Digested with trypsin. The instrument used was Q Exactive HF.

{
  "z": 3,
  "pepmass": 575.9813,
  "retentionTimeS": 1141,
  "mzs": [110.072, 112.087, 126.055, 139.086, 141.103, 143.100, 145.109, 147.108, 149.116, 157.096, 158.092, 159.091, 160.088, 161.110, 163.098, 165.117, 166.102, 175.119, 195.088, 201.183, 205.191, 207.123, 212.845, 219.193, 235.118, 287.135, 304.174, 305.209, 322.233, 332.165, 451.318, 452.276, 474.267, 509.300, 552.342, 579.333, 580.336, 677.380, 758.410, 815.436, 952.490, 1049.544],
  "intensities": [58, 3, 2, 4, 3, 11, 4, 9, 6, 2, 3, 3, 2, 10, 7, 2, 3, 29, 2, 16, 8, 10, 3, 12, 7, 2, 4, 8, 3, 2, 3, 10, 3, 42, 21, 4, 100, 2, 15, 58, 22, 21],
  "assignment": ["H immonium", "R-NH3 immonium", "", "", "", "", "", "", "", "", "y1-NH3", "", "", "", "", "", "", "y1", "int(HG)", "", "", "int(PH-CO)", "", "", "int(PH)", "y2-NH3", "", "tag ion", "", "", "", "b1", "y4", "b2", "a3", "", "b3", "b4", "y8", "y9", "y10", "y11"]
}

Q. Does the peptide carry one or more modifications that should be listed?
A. Yes, it bears an iTRAQ 8-plex tag on the N-terminus.

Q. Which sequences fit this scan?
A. [iTRAQ8plex]-FGAPPHGGGGIGLER (confidence 99%)

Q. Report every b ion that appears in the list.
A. b1, b2, b3 and b4.